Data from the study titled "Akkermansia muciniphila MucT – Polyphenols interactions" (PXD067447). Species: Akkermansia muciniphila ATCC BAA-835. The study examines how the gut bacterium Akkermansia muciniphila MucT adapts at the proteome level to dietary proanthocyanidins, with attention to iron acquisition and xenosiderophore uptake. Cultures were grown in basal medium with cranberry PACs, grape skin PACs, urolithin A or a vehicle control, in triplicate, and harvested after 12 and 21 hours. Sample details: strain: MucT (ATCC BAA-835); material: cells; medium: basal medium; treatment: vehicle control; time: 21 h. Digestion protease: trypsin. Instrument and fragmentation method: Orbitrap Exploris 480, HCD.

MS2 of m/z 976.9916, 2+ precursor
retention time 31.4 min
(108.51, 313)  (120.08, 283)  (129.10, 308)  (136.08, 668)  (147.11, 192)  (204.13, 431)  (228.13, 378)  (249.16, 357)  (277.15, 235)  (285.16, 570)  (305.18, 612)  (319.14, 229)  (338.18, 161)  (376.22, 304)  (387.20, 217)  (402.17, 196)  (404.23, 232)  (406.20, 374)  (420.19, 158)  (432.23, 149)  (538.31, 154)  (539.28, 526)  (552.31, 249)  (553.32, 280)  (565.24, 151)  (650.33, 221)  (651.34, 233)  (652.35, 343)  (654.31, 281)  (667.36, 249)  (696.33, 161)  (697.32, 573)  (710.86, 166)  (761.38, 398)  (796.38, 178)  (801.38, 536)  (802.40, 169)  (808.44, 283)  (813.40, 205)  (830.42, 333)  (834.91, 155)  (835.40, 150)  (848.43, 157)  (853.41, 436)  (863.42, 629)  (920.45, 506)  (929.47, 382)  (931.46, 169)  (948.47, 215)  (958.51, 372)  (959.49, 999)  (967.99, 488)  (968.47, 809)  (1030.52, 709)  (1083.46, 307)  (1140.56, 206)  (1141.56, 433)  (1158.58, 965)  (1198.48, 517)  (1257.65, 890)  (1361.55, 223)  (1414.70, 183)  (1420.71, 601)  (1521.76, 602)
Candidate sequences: {"INGFTYVQTKFDYATGK": "99%"}
Chemical formula: C91H133N21O27
Precursor error: +0.3 ppm
Bond coverage: 16 of 16
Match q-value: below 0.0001
From protein: GGGtGRT protein (Amuc_1903, B2UNK1)
Protein positions: 167-183
Observed mass: 1951.969 Da
Order not shown by the fragments: none
Annotated peaks:
(108.51, 313)(?)  (120.08, 283)(imm(F))  (129.10, 308)(y1-H2O+)  (136.08, 668)(imm(Y))  (147.11, 192)(y1+)  (204.13, 431)(y2+)  (228.13, 378)(b2+)  (249.16, 357)(?)  (277.15, 235)(?)  (285.16, 570)(b3+)  (305.18, 612)(y3+)  (319.14, 229)(int NGF)  (338.18, 161)(?)  (376.22, 304)(y4+)  (387.20, 217)(?)  (402.17, 196)(?)  (404.23, 232)(a4+)  (406.20, 374)(?)  (420.19, 158)(int NGFT)  (432.23, 149)(b4+)  (538.31, 154)(?)  (539.28, 526)(y5+)  (552.31, 249)(?)  (553.32, 280)(?)  (565.24, 151)(?)  (650.33, 221)(b11++)  (651.34, 233)(?)  (652.35, 343)(?)  (654.31, 281)(y6+)  (667.36, 249)(?)  (696.33, 161)(b6+)  (697.32, 573)(?)  (710.86, 166)(y12++)  (761.38, 398)(y13++)  (796.38, 178)(?)  (801.38, 536)(y7+)  (802.40, 169)(?)  (808.44, 283)(?)  (813.40, 205)(?)  (830.42, 333)(?)  (834.91, 155)(y14++)  (835.40, 150)(?)  (848.43, 157)(?)  (853.41, 436)(?)  (863.42, 629)(y15++)  (920.45, 506)(y16++)  (929.47, 382)(y8+)  (931.46, 169)(?)  (948.47, 215)(?)  (958.51, 372)(?)  (959.49, 999)(?)  (967.99, 488)(parent-H2O++)  (968.47, 809)(parent-NH3++)  (1030.52, 709)(y9+)  (1083.46, 307)(?)  (1140.56, 206)(y10-H2O+)  (1141.56, 433)(y10-NH3+)  (1158.58, 965)(y10+)  (1198.48, 517)(?)  (1257.65, 890)(y11+)  (1361.55, 223)(?)  (1414.70, 183)(b12+)  (1420.71, 601)(y12+)  (1521.76, 602)(y13+)